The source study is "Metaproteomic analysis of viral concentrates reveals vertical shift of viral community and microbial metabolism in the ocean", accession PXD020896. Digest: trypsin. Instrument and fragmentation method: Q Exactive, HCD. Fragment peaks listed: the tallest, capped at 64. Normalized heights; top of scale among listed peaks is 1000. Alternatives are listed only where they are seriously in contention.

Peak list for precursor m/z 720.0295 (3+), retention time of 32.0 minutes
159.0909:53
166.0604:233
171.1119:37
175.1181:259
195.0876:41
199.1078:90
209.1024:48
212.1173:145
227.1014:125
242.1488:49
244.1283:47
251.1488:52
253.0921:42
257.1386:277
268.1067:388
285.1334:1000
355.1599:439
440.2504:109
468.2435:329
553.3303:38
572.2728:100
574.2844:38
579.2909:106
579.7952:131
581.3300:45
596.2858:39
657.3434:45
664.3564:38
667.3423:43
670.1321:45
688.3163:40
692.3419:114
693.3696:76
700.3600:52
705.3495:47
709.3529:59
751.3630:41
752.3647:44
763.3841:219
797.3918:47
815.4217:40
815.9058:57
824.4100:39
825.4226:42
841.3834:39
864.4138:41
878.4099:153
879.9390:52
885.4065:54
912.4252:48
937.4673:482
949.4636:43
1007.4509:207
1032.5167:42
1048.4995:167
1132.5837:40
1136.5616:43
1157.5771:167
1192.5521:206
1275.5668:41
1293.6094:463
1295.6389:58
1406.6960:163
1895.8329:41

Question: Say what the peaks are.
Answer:
m/z 175.1181: y1
m/z 199.1078: int. PE-CO
m/z 227.1014: int. PE
m/z 242.1488: int. QL
m/z 257.1386: a2
m/z 285.1334: b2
m/z 355.1599: int. PEQ
m/z 468.2435: int. PEQL
m/z 581.3300: int. PEQLI
m/z 692.3419: y6
m/z 752.3647: b6
m/z 763.3841: y7
m/z 815.4217: y15-H2O++
m/z 815.9058: y15-NH3++
m/z 824.4100: y15++
m/z 878.4099: y8
m/z 879.9390: y16-H2O++
m/z 937.4673: y17++
m/z 949.4636: b8-NH3
m/z 1007.4509: y9
m/z 1192.5521: y11
m/z 1293.6094: y12
m/z 1406.6960: y13

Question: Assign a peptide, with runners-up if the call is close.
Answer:
* FHPEQLITGKEDAANNFAR (almost certain)